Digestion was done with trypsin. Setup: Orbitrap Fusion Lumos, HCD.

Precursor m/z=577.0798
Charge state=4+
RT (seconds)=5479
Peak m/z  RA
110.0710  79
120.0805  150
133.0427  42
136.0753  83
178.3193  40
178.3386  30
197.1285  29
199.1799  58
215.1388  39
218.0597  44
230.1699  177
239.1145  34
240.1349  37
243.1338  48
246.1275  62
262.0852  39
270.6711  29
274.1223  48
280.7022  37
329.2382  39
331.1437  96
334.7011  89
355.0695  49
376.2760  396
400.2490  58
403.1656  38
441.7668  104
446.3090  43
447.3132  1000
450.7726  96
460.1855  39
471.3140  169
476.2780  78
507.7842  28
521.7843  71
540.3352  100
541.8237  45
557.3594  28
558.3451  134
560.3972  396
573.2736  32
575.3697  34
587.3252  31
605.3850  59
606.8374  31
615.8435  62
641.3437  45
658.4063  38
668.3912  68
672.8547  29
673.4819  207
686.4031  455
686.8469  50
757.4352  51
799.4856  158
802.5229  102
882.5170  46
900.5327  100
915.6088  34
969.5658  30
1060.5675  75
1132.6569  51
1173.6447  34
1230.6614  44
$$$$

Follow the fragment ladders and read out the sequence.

With m/z 577.0798 and charge 4+, the precursor has a neutral mass of 2304.290 Da.

y ladder, read from the C-terminal end, beginning with water plus a proton (19.018):
y1 376.2760: +357.2582 = K(+229.16)
y2 447.3132: +71.0372 = A
y3 560.3972: +113.0840 = L/I
y4 673.4819: +113.0847 = L/I
y5 802.5229: +129.0410 = E
y6 915.6088: +113.0859 = L/I
y8 1132.6569: +217.0481 = possibly C(+57.02) + G
Delta (MH+ - last y): 1172.64 = residues not identified by this step

The b series goes from the N-terminus, and its starting value is a proton (1.007):
b1 329.2382: +328.2309 = V with the terminal +229.16
b3 471.3140: +142.0758 = possibly A + A
b4 558.3451: +87.0311 = S
b5 686.4031: +128.0580 = Q
b6 799.4856: +113.0825 = L/I
b7 900.5327: +101.0471 = T
b8 1060.5675: +160.0348 = C(+57.02)
b9 1173.6447: +113.0772 = L/I
b10 1230.6614: +57.0167 = G

Joining the ladders at b 1230.6614 and y 915.6088: 160.03 = C(+57.02)

From these steps alone: (tmt)-V<142.0758>SQLTC(cam)LGC(cam)LELLAK(tmt). I and L are not distinguished.

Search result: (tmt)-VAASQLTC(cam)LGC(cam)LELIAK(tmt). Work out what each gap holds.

The gap of 142.0758 is AA, calculated 142.074.
Whole peptide: calculated 2304.295 Da, measured 2304.290.

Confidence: 0.99
Assigned peaks: 133.0427 is imm C(cam), 197.1285 is internal LT-H2O, 215.1388 is internal LT, 218.0597 is internal GC(cam), 230.1699 is whole tag, 243.1338 is internal LE, 246.1275 is internal C(cam)L-CO, 262.0852 is internal TC(cam), 274.1223 is internal C(cam)L, 280.7022 is y3^2, 329.2382 is b1, 331.1437 is internal C(cam)LG, 376.2760 is y1, 403.1656 is internal C(cam)LE, 447.3132 is y2, 460.1855 is internal GC(cam)LE, 471.3140 is b3, 540.3352 is b4-H2O, 558.3451 is b4, 560.3972 is y3, 658.4063 is a5, 668.3912 is b5-H2O, 673.4819 is y4, 686.4031 is b5, 799.4856 is b6, 802.5229 is y5, 882.5170 is b7-H2O, 900.5327 is b7, 915.6088 is y6, 1060.5675 is b8, 1132.6569 is y8, 1173.6447 is b9, 1230.6614 is b10